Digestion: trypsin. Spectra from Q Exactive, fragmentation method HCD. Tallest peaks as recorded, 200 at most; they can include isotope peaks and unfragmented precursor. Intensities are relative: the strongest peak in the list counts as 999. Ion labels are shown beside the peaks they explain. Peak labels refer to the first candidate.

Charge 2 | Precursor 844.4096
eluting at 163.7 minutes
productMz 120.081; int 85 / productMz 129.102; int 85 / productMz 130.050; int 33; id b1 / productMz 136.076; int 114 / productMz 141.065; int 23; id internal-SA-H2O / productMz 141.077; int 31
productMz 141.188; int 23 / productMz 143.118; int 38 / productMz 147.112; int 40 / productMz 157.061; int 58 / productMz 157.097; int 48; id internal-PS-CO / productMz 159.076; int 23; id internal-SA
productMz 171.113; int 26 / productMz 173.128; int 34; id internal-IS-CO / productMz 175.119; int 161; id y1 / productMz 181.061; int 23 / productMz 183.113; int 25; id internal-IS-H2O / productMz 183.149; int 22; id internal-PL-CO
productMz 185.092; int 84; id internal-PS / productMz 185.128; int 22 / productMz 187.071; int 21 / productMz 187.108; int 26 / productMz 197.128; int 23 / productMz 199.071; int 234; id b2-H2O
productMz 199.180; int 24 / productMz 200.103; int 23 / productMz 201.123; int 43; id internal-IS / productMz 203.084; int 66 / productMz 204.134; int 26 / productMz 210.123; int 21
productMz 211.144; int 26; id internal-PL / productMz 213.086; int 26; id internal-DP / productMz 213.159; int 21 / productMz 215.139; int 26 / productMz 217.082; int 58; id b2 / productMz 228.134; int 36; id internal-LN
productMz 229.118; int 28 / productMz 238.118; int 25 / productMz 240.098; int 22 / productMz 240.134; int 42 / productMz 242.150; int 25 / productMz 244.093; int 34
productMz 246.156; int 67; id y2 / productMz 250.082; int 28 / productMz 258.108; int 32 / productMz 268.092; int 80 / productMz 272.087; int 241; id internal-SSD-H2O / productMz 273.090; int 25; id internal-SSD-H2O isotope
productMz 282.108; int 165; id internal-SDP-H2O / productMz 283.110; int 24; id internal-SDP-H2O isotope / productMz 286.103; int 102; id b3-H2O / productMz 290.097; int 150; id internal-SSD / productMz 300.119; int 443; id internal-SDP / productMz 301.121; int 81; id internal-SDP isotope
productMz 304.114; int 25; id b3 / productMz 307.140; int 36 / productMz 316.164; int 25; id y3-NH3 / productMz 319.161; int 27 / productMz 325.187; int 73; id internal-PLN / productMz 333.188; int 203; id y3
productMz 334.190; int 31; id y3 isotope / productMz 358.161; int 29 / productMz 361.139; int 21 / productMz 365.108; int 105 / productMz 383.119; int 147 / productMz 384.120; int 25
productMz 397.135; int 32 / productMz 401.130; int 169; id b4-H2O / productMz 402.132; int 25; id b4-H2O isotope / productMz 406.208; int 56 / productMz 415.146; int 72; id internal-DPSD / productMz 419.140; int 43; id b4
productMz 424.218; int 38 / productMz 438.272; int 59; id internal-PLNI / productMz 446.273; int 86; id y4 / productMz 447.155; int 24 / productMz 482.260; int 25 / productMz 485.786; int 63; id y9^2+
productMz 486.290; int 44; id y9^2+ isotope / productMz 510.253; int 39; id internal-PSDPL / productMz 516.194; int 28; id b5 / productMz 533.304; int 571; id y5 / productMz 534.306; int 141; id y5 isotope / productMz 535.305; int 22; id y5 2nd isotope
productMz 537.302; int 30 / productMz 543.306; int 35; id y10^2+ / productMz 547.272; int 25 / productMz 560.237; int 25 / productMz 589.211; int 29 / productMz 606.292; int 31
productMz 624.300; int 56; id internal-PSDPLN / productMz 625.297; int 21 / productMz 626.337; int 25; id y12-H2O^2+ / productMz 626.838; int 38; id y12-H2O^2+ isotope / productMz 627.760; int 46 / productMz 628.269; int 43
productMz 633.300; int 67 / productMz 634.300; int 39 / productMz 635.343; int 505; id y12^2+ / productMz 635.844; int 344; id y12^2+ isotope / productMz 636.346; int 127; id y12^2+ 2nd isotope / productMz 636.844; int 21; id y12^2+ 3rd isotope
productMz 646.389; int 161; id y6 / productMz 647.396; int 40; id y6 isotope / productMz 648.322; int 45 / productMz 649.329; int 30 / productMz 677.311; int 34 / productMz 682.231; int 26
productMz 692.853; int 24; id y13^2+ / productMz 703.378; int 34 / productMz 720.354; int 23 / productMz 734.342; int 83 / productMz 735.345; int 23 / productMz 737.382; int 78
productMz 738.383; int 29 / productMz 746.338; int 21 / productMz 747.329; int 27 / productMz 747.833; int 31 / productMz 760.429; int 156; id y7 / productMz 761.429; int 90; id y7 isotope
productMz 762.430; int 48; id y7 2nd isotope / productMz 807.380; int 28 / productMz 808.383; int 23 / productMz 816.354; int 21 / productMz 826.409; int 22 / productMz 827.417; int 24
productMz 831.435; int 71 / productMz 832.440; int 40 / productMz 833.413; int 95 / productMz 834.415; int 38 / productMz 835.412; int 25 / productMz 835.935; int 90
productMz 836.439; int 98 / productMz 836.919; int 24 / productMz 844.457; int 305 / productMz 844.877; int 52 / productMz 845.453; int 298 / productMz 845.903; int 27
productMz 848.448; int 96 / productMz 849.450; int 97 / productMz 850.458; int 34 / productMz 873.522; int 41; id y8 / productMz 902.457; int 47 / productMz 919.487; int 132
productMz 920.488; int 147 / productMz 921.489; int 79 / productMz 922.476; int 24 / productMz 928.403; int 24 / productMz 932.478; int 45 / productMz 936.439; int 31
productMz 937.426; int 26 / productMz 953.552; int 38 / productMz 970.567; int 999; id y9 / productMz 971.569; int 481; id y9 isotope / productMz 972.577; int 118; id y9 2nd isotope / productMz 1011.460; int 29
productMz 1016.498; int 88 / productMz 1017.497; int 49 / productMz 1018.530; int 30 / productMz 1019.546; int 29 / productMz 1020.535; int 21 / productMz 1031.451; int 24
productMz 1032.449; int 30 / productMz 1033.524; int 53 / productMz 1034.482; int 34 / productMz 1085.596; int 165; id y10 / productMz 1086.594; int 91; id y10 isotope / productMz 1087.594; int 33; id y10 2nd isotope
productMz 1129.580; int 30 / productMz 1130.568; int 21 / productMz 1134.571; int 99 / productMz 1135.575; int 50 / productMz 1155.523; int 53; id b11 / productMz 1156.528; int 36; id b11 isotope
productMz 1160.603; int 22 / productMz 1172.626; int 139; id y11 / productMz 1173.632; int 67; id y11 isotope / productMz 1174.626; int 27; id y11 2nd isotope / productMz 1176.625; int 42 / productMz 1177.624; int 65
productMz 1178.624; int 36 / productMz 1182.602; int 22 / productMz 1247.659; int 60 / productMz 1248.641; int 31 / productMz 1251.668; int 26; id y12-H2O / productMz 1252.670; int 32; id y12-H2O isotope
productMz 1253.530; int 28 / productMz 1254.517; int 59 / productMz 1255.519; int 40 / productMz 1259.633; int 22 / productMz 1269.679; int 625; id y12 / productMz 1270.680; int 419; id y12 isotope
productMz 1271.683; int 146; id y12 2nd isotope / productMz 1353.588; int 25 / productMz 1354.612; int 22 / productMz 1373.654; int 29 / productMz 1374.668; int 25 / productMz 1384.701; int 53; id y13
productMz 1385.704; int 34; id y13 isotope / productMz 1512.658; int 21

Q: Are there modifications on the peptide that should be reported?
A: Yes, list acetylation on the N-terminus.

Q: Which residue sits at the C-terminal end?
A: It is arginine (R).

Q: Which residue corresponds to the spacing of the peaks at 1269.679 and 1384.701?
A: A difference of 115.022 is observed; it matches aspartate (D), residue mass 115.027.

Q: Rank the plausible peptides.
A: (ac)-SSSDPSDPLNISLSAR - 0.99
Probable second peptide in the scan: MAIDEINAAGGVEVDGK/2 at m/z 844.91, with 147.112 y1; 203.084 b2; 204.134 y2; 319.161 y3; 547.272 y5; 560.237 b5; 902.457 y10; 1016.498 y11; 1129.580 y12; 1373.654 y14